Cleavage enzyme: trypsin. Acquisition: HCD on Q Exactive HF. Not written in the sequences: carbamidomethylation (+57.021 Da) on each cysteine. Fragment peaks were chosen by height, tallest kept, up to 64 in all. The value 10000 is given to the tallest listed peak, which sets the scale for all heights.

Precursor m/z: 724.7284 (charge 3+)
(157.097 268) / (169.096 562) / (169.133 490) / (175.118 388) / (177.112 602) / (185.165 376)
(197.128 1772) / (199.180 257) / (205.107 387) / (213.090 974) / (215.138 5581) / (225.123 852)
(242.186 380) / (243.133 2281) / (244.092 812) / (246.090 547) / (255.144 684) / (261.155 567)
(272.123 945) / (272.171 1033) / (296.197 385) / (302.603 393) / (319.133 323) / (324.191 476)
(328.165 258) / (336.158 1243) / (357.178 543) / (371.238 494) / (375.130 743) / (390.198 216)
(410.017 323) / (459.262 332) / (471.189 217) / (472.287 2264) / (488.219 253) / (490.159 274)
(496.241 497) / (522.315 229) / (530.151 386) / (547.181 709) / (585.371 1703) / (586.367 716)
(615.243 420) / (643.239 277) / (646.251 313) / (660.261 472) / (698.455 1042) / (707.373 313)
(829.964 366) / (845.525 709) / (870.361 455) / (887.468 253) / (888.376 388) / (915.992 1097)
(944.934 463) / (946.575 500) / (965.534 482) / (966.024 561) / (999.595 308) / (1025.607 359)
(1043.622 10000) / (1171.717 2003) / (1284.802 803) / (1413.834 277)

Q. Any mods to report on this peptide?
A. No modifications to list.

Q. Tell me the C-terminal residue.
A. Arginine, i.e. R.

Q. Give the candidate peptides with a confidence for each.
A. ELVGDMNELKPTFLITVPR (firm, 99%)

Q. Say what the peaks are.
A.
- internal VG, 157.097
- internal VP-CO, 169.133
- y1, 175.118
- internal VP, 197.128
- a2, 215.138
- b2-H2O, 225.123
- internal LK, 242.186
- b2, 243.133
- internal NE, 244.092
- internal MN, 246.090
- y2-NH3, 255.144
- internal VGD, 272.123
- y2, 272.171
- b3-H2O, 324.191
- internal NEL, 357.178
- y3, 371.238
- internal MNE, 375.130
- internal PTFL, 459.262
- y4, 472.287
- internal MNEL, 488.219
- internal DMNE, 490.159
- b5-H2O, 496.241
- y9(2+), 522.315
- y5, 585.371
- y10(2+), 586.367
- y6, 698.455
- y14(2+), 829.964
- y7, 845.525
- b8-H2O, 870.361
- b8, 888.376
- y16(2+), 915.992
- y8, 946.575
- y17(2+), 965.534
- y9-H2O, 1025.607
- y9, 1043.622
- y10, 1171.717
- y11, 1284.802
- y12, 1413.834

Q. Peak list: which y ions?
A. y1, y2, y3, y4, y5, y6, y7, y8, y9, y10, y11, y12, y14, y16 and y17.